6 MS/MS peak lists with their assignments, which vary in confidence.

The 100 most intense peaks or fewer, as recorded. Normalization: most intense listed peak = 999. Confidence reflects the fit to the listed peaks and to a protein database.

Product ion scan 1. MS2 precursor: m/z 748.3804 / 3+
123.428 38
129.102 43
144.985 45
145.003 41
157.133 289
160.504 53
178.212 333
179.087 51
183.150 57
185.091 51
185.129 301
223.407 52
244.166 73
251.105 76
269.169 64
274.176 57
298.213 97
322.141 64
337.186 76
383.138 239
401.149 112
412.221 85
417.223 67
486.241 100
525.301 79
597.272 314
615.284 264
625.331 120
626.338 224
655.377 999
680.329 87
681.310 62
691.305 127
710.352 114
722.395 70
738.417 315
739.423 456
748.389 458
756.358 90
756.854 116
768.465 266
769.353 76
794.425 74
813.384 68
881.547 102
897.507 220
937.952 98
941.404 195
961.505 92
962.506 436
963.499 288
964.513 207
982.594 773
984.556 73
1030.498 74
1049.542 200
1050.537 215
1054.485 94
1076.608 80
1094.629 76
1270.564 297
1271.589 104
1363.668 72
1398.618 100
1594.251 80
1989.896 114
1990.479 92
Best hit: ALLASYLLQSELGDHEEGAAR [90%]
Ions assigned: b2 = 185.129, y12 = 1270.564, a2 = 157.133, y6-NH3 = 615.284, y9 = 941.404, y13-NH3 2+ = 691.305, y14 2+ isotope = 756.854, y13 = 1398.618, y17 2+ = 937.952, b3 = 298.213, y10 = 1054.485, y14 2+ = 756.358, y7 = 769.353, internal ASY = 322.141

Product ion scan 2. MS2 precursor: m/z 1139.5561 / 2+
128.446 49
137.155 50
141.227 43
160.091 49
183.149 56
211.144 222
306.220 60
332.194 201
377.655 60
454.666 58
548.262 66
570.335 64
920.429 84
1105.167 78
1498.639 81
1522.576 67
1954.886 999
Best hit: LPLPPYVANYDLNMETN(deam)GQK [85%]
Ions assigned: y17 = 1954.886, b2 = 211.144, y3 = 332.194, y16-H2O 2+ = 920.429, y13 = 1498.639, y5 = 548.262, b3-H2O = 306.220, a2 = 183.149

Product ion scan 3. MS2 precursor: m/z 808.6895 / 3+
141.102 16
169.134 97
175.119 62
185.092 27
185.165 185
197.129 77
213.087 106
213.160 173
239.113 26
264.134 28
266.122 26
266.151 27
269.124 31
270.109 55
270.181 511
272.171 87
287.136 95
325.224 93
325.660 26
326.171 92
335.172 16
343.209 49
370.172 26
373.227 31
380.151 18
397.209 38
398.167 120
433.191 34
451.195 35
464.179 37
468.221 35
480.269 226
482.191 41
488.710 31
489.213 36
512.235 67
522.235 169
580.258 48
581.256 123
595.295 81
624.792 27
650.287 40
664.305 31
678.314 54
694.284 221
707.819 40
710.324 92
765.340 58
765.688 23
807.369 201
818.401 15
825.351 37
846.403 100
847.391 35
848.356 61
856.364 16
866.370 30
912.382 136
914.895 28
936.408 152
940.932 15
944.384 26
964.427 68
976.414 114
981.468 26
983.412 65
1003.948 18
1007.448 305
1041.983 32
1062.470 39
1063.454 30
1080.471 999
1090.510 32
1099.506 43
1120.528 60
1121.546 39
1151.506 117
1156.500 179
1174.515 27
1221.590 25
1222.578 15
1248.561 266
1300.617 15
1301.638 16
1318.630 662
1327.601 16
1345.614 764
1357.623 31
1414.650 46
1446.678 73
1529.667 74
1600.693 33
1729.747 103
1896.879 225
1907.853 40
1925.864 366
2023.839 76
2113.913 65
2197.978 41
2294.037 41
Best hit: VLGMPVEADS(ph)PPAPASDDDHAPR [98%]
Ions assigned: y10 = 1080.471, y13 = 1345.614, b3 = 270.181, y19-H3PO4 = 1925.864, y12 = 1248.561, y4 = 480.269, a2 = 185.165, b2 = 213.160, y8 = 912.382, y11 = 1151.506, y17-H3PO4 = 1729.747, internal PV-CO = 169.134, y6 = 710.324, internal PVE = 326.171, y2 = 272.171, y5 = 595.295, internal PV = 197.129, y19 = 2023.839, y15-H3PO4 = 1529.667, internal PVEAD = 512.235, y9 = 983.412, y21-H3PO4 = 2113.913, y1 = 175.119, y15-H3PO4 2+ = 765.340, y3 = 343.209, y14-H3PO4 2+ = 707.819, y10-H2O = 1062.470, internal PVEA = 397.209, y7 = 825.351, y16-H3PO4 = 1600.693, y13-H2O 2+ = 664.305, y10-NH3 = 1063.454, internal PPA = 266.151, b10-H3PO4 = 981.468, y13-H2O = 1327.601

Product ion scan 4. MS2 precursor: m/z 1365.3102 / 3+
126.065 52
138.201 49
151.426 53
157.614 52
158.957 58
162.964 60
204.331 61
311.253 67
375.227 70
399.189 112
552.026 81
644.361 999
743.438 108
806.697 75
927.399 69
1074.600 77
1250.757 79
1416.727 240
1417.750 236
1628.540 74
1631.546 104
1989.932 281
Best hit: VVDDPQSGSC(cam)PNVSYADVAGPVANYNPTGSPYAVPTAEVK picked at isotope +1 [55%]
Ions assigned: y6 = 644.361, y14 = 1416.727, internal PTAE = 399.189, y7 = 743.438, y10 = 1074.600, y3 = 375.227

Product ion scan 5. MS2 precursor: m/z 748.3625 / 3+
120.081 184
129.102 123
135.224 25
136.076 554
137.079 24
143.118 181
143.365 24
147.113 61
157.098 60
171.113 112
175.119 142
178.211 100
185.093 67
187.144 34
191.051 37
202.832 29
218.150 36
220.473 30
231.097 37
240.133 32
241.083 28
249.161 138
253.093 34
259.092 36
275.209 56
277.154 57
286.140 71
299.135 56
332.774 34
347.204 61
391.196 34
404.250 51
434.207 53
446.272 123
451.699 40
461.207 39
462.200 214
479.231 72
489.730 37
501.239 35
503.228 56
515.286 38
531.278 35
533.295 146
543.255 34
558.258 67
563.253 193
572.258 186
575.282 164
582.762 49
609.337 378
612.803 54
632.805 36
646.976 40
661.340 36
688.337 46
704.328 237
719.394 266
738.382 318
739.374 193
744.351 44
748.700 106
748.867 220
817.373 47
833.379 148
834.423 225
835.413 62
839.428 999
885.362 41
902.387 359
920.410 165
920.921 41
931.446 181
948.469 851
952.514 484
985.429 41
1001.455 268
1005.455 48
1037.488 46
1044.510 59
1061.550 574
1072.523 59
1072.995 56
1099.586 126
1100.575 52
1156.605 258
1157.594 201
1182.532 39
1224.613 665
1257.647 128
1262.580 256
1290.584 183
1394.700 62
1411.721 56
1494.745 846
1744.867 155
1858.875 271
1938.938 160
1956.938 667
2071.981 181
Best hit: PSNYLEESVYLNDSVEEKK [99%]
Ions assigned: y8 = 948.469, y10 = 1224.613, y9 = 1061.550, immonium Y = 136.076, b8-H2O = 902.387, b9-H2O = 1001.455, y6 = 719.394, b6 = 704.328, y7 = 834.423, b4 = 462.200, y8-NH3 = 931.446, b8 = 920.410, b5 = 575.282, y4 = 533.295, y1-H2O = 129.102, b5-NH3 = 558.258, b2 = 185.093, y1 = 147.113, a2 = 157.098, y2 = 275.209, b3 = 299.135, a4 = 434.207, y3 = 404.250, b10 = 1182.532, y4-H2O = 515.286, y9 2+ = 531.278, internal NYL = 391.196, immonium Y isotope = 137.079

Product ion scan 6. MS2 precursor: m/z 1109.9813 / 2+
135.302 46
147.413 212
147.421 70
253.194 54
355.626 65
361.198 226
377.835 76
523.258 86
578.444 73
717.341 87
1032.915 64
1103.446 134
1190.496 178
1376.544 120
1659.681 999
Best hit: SSSPSLPWGESPC(cam)EPSGDWR picked at isotope +1 [90%]
Ions assigned: y14 = 1659.681, y2 = 361.198, y10 = 1190.496, y9 = 1103.446, y12 = 1376.544, y6 = 717.341

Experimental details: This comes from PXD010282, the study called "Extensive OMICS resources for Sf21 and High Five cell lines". The study's record names Spodoptera frugiperda and Trichoplusia ni. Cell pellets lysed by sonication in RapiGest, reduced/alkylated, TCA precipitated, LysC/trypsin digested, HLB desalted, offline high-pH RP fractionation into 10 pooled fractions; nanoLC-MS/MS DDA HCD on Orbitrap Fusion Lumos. The protease here was trypsin. The software merged each recognised isotope cluster into one peak at charge 1.